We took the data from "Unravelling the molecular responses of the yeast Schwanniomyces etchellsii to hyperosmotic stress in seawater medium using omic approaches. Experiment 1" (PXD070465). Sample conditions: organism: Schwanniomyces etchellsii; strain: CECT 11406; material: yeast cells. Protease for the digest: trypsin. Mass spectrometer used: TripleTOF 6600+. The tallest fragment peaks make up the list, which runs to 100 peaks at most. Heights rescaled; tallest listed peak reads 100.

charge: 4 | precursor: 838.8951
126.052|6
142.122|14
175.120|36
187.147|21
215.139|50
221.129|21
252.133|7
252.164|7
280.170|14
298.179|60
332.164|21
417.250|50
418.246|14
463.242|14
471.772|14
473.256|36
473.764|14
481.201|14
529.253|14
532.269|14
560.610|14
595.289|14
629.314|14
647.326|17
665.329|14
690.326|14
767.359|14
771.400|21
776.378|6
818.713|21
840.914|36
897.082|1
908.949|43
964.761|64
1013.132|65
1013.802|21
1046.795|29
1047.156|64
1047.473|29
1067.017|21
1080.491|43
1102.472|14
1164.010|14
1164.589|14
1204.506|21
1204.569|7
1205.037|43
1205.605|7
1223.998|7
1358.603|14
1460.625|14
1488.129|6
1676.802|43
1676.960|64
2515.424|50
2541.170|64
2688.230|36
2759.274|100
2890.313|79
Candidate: ITTFMAFSQGHWEHPEQAHGDKREDLER
Confidence: very high
Formula: C146H214N44O46S; Mass error: +1.0 ppm; Cleavages seen: 14 of 27; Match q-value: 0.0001
Explained peaks: 2759.274 [y23], 2890.313 [y24], 1013.132 [y25^3], 2541.170 [y21], 298.179 [b3-H2O], 215.139 [b2], 417.250 [y3], 908.949 [y15^2], 1080.491 [y27^3], 2688.230 [y22], 175.120 [y1], 473.256 [y7^2], 1046.795 [y26^3], 187.147 [a2], 818.713 [y20^3], 1204.506 [b21^2], 647.326 [b6-H2O], 532.269 [y4], 560.610 [y14^3], 665.329 [b6], 1204.569 [b11-NH3]